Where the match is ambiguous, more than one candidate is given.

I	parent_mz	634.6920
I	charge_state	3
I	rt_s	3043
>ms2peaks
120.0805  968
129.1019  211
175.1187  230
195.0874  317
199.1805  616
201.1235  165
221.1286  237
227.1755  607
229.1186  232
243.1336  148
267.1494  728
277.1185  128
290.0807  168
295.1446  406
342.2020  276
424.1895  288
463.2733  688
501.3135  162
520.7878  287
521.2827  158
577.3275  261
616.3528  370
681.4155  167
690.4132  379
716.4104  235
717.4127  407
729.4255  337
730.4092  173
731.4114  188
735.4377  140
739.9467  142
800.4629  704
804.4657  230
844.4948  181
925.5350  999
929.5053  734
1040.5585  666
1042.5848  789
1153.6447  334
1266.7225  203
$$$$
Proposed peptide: FFEVILIDPFHK[+57.0215]AIR [moderate, 65%]; alternatively FFEVILIDPFH[+57.0215]KAIR [very weak, 10%]
These differ only in where the modification sits.
Precursor neutral mass: 1901.054 Da
Peak annotations, taking the likeliest candidate: y1 (175.12) | y5 (681.42) | y7 (925.54) | y7 2+ (463.27) | y8 (1040.56) | y8 2+ (520.79) | y9 (1153.64) | y9 2+ (577.33) | y10 (1266.72) | y11 2+ (690.41) | y12 2+ (739.95) | y13 2+ (804.47) | b2 (295.14) | b3 (424.19) | b6-H2O (731.41) | b7-H2O (844.49) | a2 (267.15) | IL-CO internal (199.18) | EV-CO internal (201.12) | IL internal (227.18) | EV internal (229.12) | FE internal (277.12) | EVI internal (342.20) | F immonium (120.08)

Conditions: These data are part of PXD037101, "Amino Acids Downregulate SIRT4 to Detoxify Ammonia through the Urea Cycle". The analysed material came from Mus musculus. Sample conditions: material: liver; extract: carbamyl-lysine peptide immunoenrichment. Protease: trypsin. Acquisition: HCD on Orbitrap Fusion Lumos.